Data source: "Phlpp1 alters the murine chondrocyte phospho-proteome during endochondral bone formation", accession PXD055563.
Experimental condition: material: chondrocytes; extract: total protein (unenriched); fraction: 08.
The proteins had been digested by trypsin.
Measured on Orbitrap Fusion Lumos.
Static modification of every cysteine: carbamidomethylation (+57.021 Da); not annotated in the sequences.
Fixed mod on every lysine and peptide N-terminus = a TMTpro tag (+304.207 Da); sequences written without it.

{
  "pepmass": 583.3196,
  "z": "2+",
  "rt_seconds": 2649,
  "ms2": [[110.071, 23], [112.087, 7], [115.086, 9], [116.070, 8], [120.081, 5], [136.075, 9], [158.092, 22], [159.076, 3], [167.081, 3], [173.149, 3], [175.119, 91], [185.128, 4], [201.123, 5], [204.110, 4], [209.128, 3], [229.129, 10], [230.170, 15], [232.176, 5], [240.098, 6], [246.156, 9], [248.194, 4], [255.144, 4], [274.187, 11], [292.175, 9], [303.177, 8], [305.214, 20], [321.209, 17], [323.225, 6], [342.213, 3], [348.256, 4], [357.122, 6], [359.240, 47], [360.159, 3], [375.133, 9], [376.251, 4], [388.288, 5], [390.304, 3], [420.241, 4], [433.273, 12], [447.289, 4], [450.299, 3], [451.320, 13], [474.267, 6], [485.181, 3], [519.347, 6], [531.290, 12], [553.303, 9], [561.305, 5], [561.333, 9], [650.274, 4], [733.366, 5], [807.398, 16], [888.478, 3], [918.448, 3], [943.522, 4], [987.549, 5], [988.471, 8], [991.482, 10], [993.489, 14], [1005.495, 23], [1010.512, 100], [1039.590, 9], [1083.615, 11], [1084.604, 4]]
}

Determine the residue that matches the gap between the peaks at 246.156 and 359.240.
The separation is 113.084, consistent with leucine or isoleucine (L/I) at residue mass 113.084.

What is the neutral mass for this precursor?
Computed: 1164.625 Da. Method: (m/z − 1.00728) × 2.

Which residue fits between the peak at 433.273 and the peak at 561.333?
Subtraction gives 128.060, which matches the residue mass of glutamine (Q) (128.059).

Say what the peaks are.
175.119 y1, 246.156 y2, 359.240 y3, 474.267 y4, 733.366 y6, 433.273 b1, 561.333 b2, 807.398 b4, 158.092 y1-NH3, 229.129 y2-NH3, 342.213 y3-NH3, 360.159 int. MDL, 375.133 int. QMD, 112.087 imm. R-NH3, 305.214 intact tag

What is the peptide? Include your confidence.
QQMDLAR, 99%